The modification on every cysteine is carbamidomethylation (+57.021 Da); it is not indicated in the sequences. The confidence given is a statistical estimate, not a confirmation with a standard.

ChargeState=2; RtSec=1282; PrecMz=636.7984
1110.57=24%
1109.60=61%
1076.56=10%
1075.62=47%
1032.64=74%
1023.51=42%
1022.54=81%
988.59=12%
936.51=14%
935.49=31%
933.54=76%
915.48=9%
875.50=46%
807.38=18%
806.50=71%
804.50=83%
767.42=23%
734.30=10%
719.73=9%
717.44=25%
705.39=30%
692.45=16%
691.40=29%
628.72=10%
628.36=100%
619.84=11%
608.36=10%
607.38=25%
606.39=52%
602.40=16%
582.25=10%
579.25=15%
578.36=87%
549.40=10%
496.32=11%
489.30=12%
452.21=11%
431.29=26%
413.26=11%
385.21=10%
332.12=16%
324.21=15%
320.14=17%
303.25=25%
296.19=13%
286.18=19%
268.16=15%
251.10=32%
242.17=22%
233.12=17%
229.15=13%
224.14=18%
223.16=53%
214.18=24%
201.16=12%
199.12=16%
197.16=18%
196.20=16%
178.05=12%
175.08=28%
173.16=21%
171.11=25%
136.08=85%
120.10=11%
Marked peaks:
y1	175.08
y3	303.25
y4	431.29
y5	578.36
y6	691.40
y7	806.50
y8	935.49
y9	1022.54
y10	1109.60
b2	251.10
b5	582.25
y2-NH3	229.15
y3-NH3	286.18
y4-H2O	413.26
b2-H2O	233.12
b3-H2O	320.14
a2	223.16
Imm-F	120.10
y5 13C	579.25
y6 13C	692.45
y7 13C	807.38
y8 13C	936.51
y9 13C	1023.51
y10 13C	1110.57
Top hit: YSSEDIFQGAR - 0.99
Calculated mass: 1271.5782 Da | Bonds covered: 9 of 10 | Precursor neutral mass: 1271.582 Da

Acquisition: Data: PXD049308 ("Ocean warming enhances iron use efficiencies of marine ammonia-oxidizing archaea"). This sample is of Nitrosopumilus maritimus SCM1 origin. Experimental condition: strain: SCM1; material: whole cells; medium: trace metal clean medium with 1 mM ammonia. Proteins were digested with trypsin. These spectra were measured on Orbitrap Fusion. The fragment scans are low resolution (about ±0.5 m/z).